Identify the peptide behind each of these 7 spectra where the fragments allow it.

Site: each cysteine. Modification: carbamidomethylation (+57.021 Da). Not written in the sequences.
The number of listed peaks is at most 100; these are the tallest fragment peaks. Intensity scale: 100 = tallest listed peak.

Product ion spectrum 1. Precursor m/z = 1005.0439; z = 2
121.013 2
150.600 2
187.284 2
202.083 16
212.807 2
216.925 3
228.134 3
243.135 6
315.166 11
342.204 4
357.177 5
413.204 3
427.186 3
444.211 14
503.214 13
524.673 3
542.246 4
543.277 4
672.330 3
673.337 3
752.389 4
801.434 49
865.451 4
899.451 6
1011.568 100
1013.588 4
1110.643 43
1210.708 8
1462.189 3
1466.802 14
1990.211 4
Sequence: SNLEVEQVVPLPSVEELK (confidence 90%)
Modifications: none; Precursor error: +0.2 ppm; Explained intensity: 83%; Neutral mass: 2008.073 Da
Peak annotations: 801.43 y7, 1011.57 y9, 1110.64 y10, 1466.80 y13, 202.08 b2, 315.17 b3, 444.21 b4, 543.28 b5, 672.33 b6, 899.45 b8, 427.19 b4-NH3, 228.13 internal NL, 243.14 internal LE, 342.20 internal LEV, 357.18 internal NLE, 413.20 internal PSVE, 542.25 internal PSVEE

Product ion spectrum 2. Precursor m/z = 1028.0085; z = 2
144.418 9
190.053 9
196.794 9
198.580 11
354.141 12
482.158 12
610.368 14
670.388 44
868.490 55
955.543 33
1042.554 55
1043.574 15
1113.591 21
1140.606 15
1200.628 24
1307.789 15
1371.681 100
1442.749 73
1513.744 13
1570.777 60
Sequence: AVAGDAGAAGNSASSPTPGVLER (confidence 90%)
Modifications: none; Precursor error: -0.2 ppm; Explained intensity: 74%; Protein match: Methylcrotonoyl-CoA carboxylase subunit alpha, mitochondrial (LOC113492707, A0A7E5VCU2); Neutral mass: 2054.002 Da
Peak annotations: 670.39 y6, 868.49 y8, 1042.55 y10, 1113.59 y11, 1200.63 y12, 1371.68 y14, 1442.75 y15, 1513.74 y16, 1570.78 y17

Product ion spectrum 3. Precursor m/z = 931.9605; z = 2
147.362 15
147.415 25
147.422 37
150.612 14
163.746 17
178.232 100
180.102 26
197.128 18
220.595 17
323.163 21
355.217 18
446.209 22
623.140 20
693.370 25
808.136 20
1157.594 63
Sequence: LM(ox)NAM(ox)IGPSQNWLDLK (confidence 60%)
Neutral mass: 1861.906 Da
Peak annotations: 1157.59 y10, 446.21 b4, 197.13 b2-CH4SO

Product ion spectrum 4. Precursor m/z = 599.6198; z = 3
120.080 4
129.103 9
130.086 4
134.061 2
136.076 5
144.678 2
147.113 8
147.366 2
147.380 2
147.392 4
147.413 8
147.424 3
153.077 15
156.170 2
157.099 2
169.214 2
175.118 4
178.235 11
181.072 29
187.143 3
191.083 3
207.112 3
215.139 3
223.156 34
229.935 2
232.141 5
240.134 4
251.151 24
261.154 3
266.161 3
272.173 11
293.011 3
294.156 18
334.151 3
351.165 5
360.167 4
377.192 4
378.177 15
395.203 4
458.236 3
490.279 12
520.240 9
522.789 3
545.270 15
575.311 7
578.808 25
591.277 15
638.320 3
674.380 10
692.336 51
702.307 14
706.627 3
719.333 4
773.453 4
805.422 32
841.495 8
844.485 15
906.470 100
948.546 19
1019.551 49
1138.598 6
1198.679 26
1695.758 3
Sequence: YWTLETGGGIQASGDNK (confidence 90%)
Modifications: none; Precursor error: -0.1 ppm; Explained intensity: 13%; Neutral mass: 1795.838 Da
Peak annotations: 147.11 y1, 261.15 y2, 520.24 y5, 591.28 y6, 719.33 y7, 360.17 y7(2+), 545.27 y16(3+), 129.10 y1-H2O, 130.09 y1-NH3, 702.31 y7-NH3, 351.17 y7-H2O(2+), 136.08 Imm-Y

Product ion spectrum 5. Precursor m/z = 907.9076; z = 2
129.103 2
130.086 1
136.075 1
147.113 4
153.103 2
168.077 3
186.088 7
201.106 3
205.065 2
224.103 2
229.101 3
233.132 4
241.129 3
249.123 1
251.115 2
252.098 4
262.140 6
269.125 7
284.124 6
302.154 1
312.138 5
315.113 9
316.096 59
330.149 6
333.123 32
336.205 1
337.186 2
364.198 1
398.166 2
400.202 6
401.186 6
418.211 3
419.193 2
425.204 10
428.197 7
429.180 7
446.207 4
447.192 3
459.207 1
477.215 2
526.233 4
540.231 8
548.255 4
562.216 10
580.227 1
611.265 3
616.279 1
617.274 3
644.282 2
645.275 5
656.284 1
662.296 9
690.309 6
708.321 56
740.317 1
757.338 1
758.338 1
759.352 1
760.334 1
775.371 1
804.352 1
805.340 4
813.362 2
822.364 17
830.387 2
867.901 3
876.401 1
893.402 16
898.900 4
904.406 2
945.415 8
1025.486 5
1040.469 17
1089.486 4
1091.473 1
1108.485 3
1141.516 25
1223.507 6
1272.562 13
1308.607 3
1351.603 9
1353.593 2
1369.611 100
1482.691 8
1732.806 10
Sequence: QGM(ox)LPMTFANPADYDK (confidence 99%)
Modifications: oxidation on M3; Precursor error: -0.5 ppm; Explained intensity: 83%; Protein match: Aconitate hydratase, mitochondrial (LOC113494725, A0A7E5VL02); Neutral mass: 1813.801 Da
Peak annotations: 147.11 y1, 262.14 y2, 425.20 y3, 540.23 y4, 611.27 y5, 708.32 y6, 822.36 y7, 893.40 y8, 1040.47 y9, 1141.52 y10, 1272.56 y11, 1369.61 y12, 1482.69 y13, 186.09 b2, 333.12 b3, 446.21 b4, 129.10 y1-H2O, 130.09 y1-NH3, 690.31 y6-H2O, 804.35 y7-H2O, 805.34 y7-NH3, 1351.60 y12-H2O, 168.08 b2-H2O, 269.13 b3-CH4SO, 315.11 b3-H2O, 316.10 b3-NH3, 428.20 b4-H2O, 429.18 b4-NH3, 526.23 b5-NH3, 757.34 b7-H2O, 904.41 b8-H2O, 1089.49 b10-H2O, 418.21 a4, 898.90 precursor-H2O(2+), 201.11 internal PM-CO, 205.07 internal GM(ox), 229.10 internal PM, 249.12 internal TF, 284.12 internal PAD, 312.14 internal PMT-H2O, 330.15 internal PMT, 398.17 internal NPAD, 477.22 internal PMTF, 548.26 internal PMTFA, 562.22 internal PADYD, 662.30 internal PMTFAN, 136.08 Imm-Y

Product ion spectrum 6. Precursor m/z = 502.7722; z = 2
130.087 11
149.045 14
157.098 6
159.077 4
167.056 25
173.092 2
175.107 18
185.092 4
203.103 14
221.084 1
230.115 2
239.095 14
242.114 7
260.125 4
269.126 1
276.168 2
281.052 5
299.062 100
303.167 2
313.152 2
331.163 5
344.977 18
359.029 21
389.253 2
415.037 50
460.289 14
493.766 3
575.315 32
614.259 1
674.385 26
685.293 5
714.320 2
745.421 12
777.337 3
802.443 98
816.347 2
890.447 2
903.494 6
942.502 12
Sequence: TTGAVDALTR (confidence 99%)
Modifications: none; Precursor error: +0.0 ppm; Explained intensity: 46%; Neutral mass: 1003.530 Da
Peak annotations: 276.17 y2, 389.25 y3, 460.29 y4, 575.32 y5, 674.39 y6, 745.42 y7, 802.44 y8, 903.49 y9, 203.10 b2, 260.13 b3, 331.16 b4, 185.09 b2-H2O, 242.11 b3-H2O, 313.15 b4-H2O, 175.11 a2, 303.17 a4, 493.77 precursor-H2O(2+), 159.08 internal TG, 230.12 internal TGA

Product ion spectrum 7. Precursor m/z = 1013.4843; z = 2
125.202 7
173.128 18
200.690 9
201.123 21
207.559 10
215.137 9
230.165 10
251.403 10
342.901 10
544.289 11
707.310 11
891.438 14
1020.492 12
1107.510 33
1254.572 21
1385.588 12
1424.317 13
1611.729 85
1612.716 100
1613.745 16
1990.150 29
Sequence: SLITPEMFSEAISEAMNR (confidence 90%)
Modifications: none; Precursor error: -0.3 ppm; Explained intensity: 47%; Protein match: Ubiquitin-like protein 7 (LOC113503372, A0A7E5WJV0); Neutral mass: 2024.954 Da
Peak annotations: 707.31 y6, 891.44 y8, 1020.49 y9, 1107.51 y10, 1254.57 y11, 1611.73 y14, 201.12 b2, 173.13 a2

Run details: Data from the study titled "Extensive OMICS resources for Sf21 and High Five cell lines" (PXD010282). Organisms in this study: Spodoptera frugiperda and Trichoplusia ni. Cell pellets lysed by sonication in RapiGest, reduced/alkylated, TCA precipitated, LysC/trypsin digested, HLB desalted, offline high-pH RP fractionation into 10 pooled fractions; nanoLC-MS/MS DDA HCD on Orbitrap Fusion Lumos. Protein cleavage by trypsin. Note that fragments of known charge are reported as if singly charged.